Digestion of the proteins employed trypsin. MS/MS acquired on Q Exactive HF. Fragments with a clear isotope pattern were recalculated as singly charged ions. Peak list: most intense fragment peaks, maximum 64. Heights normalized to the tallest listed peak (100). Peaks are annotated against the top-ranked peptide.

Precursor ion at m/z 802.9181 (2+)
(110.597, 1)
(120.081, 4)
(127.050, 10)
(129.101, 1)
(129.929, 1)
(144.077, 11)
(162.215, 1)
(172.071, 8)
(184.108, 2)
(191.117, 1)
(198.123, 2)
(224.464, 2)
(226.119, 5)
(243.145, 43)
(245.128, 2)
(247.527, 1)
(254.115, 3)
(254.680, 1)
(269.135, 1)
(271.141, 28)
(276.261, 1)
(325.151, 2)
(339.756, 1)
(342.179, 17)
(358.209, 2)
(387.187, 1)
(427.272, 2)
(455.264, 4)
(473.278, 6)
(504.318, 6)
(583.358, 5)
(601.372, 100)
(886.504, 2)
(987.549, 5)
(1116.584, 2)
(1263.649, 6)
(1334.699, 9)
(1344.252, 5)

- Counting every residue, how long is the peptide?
  Peptide length = 14 residues.

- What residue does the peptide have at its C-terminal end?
  Lysine, symbol K.

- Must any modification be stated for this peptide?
  Yes, specifically carbamidomethylation on the N-terminus.

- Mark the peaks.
  504.318 (y4), 601.372 (y5 +P), 886.504 (y8 +GLD), 987.549 (y9 +T), 1116.584 (y10 +E), 1263.649 (y11 +F), 1334.699 (y12 +A), 172.071 (b1 +[Carbamidomethyl]-N), 271.141 (b2 +V), 342.179 (b3 +A), 129.101 (y1-H2O), 254.115 (b2-NH3), 325.151 (b3-NH3), 144.077 (a1), 243.145 (a2), 245.128 (int(PF)), 387.187 (int(TGLD)), 455.264 (int(PPFL)), 120.081 (imm F)

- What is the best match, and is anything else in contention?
  [Carbamidomethyl]-NVAFETGLDPPFLK
Match probability: 0.85